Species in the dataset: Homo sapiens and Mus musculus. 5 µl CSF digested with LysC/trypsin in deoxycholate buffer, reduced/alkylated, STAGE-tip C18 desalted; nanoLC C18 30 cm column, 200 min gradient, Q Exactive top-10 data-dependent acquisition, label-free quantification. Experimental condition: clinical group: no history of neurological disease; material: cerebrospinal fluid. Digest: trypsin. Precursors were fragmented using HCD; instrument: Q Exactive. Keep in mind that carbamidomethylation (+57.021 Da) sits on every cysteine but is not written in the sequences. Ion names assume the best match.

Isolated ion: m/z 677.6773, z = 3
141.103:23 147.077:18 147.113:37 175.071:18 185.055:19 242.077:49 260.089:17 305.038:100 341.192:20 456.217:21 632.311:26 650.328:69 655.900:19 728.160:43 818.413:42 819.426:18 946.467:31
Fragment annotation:
147.113 y_1
341.192 y_3
456.217 y_4
650.328 y_6
818.413 y_8
946.467 y_10
260.089 b_3
185.055 b_2-H2O
242.077 b_3-H2O
175.071 a_2
Matches:
1. DSGVTVNGELIGAPAPPN[Deamidated]GHK: 0.90
Modifications: deamidation on N18
Molecular formula: C87H139N25O31
Precursor error: +1.6 ppm
Bond coverage: 7 of 20
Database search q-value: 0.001
Source protein: Inter-alpha-trypsin inhibitor heavy chain H5 (ITIH5, Q86UX2)
Position in protein: 715-735
Observed mass: 2030.010 Da
Order not fixed by the main ion series: D1-G3, V4-I11, G12-A13, P14-A15, G19-H20